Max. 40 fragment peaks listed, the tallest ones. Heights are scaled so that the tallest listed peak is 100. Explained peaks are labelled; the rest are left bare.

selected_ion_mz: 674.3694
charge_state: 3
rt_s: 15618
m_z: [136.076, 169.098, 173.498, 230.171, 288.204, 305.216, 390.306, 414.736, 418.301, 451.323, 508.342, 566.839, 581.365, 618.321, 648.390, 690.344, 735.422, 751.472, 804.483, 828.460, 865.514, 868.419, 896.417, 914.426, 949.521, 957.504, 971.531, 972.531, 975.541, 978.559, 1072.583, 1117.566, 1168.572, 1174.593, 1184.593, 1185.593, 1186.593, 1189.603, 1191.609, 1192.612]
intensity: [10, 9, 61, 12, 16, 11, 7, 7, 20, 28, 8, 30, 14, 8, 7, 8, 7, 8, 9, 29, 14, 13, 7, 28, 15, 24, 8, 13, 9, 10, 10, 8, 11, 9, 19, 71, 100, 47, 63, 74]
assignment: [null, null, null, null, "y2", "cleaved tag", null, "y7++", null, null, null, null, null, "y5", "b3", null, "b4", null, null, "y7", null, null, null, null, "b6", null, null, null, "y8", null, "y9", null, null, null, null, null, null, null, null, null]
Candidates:
1. [+304.2071]-ETLSVDPFPLSDQIR	99%
Share of listed intensity explained: 14%
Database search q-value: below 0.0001
Protein match: Protein transport protein Sec16A (Sec16a, E9QAT4)
Taxon: Mus musculus
Order not shown by the fragments: E1-L3, V5-D6, P9-L10, S11-Q13, I14-R15

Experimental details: The sample under study is from Mus musculus. Protein cleavage by trypsin. Setup: Orbitrap Fusion, HCD.